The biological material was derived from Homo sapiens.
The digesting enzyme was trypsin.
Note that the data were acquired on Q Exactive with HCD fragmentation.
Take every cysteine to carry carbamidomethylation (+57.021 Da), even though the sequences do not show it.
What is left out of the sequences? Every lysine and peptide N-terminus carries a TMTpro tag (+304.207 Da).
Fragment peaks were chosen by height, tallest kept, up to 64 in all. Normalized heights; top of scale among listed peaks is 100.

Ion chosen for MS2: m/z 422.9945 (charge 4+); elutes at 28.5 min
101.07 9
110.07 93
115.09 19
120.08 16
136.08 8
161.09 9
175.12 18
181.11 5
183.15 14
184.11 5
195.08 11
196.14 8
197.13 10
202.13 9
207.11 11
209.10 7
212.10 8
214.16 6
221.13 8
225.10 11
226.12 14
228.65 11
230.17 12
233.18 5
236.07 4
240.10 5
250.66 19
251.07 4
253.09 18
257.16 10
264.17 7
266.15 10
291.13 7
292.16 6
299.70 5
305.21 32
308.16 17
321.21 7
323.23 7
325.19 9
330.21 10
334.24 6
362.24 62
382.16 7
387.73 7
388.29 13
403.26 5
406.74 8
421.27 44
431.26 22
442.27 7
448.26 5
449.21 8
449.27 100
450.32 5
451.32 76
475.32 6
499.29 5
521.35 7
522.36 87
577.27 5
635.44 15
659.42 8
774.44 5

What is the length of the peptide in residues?
It has 10 residues.

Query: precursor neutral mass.
1687.949 Da, from (m/z − 1.00728) × 4.

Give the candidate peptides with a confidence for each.
GSPQQIDHAK
Chance of being right: 99%

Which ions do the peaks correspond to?
101.07	immonium Q
110.07	immonium H
181.11	int. HA-CO
209.10	int. HA
225.10	int. DH-CO
226.12	int. PQ
253.09	int. DH
305.21	intact tag
330.21	y3++
334.24	a1
362.24	b1
387.73	y4++
421.27	a2
431.26	b2-H2O
449.27	b2
451.32	y1
499.29	y6-H2O++
522.36	y2
659.42	y3
774.44	y4

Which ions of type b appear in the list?
b1 and b2.

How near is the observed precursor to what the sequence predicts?
Theory gives m/z 422.9948; the error is then -0.8 ppm.